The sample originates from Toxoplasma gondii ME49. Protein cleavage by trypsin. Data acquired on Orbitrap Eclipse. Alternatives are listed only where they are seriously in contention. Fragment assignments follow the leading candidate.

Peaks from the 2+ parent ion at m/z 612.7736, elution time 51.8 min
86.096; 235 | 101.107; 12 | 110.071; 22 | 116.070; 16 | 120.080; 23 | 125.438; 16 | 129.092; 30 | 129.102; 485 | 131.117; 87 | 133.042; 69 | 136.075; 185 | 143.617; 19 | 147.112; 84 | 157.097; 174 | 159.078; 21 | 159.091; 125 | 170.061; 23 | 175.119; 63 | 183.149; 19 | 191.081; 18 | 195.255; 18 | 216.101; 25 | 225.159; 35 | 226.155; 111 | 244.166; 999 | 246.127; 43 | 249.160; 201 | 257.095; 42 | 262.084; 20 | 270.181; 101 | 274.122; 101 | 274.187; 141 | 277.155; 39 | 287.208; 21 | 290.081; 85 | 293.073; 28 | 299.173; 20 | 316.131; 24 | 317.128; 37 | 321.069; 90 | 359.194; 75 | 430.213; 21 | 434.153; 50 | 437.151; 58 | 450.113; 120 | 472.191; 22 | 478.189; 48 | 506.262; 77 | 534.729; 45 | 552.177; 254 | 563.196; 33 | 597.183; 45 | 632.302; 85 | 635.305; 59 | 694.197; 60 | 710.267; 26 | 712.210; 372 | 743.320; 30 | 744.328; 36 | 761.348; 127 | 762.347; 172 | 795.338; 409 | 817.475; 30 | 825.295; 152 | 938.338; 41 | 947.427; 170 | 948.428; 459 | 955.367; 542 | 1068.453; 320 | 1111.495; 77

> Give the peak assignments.
mz,ion
147.11,y1
244.17,y2
359.19,y3
506.26,y4
635.31,y5
795.34,y6
955.37,y7
478.19,y7^2
1068.45,y8
534.73,y8^2
157.10,b2
270.18,b3
430.21,b4
226.16,y2-18
938.34,y7-17
129.10,a2
246.13,int. LC(+57.02)-28
274.12,int. LC(+57.02)
290.08,int. C(+57.02)E
293.07,int. C(+57.02)C(+57.02)-28
321.07,int. C(+57.02)C(+57.02)
434.15,int. LC(+57.02)C(+57.02)
437.15,int. C(+57.02)EF
450.11,int. C(+57.02)C(+57.02)E
552.18,int. C(+57.02)EFD
563.20,int. LC(+57.02)C(+57.02)E
597.18,int. C(+57.02)C(+57.02)EF
86.10,immonium L/I
101.11,immonium K
120.08,immonium F
133.04,immonium C(cam)

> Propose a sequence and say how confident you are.
GVLC(+57.02)C(+57.02)EFDPK
Confidence in the match: 99%

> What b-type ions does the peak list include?
b2, b3 and b4.

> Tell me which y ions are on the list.
y1, y2, y3, y4, y5, y6, y7 and y8.

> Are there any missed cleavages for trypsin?
No.